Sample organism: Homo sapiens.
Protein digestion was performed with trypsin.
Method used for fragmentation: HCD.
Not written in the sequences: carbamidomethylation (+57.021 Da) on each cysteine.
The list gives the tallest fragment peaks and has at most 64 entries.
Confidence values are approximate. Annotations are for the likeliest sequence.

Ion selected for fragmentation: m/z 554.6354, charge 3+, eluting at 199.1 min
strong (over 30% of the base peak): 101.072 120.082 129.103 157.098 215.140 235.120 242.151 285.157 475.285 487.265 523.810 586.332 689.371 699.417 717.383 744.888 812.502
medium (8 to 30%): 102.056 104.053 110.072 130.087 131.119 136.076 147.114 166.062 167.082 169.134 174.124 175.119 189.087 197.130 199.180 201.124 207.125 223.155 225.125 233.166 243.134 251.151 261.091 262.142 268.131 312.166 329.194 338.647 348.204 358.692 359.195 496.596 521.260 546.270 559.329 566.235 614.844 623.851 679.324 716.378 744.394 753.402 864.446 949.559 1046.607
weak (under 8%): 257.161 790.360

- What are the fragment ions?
  175.119: y1, 329.194: y3, 487.265: y5, 586.332: y6, 699.417: y7, 812.502: y8, 949.559: y9, 475.285: y9^2, 1046.607: y10, 523.810: y10^2, 559.329: y11^2, 623.851: y12^2, 689.371: y13^2, 753.402: y14^2, 157.098: b1, 285.157: b2, 744.394: b14^2, 312.166: y3-17, 614.844: y12-18^2, 744.888: y14-17^2, 268.131: b2-17, 129.103: a1, 257.161: a2, 207.125: int PH-28, 223.155: int HI-28, 235.120: int PH, 251.151: int HI, 261.091: int ME, 348.204: int PHI, 101.072: immonium Q, 102.056: immonium E, 104.053: immonium M, 110.072: immonium H

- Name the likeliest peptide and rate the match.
    (carb)-LQMEAPHIIVGTPGR 99%

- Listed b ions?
  b1, b2 and b14.

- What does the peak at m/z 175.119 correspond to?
  The identity of the m/z 175.119 peak is y1: the last residue (R), charge 1+.

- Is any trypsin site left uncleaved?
  Count: 0.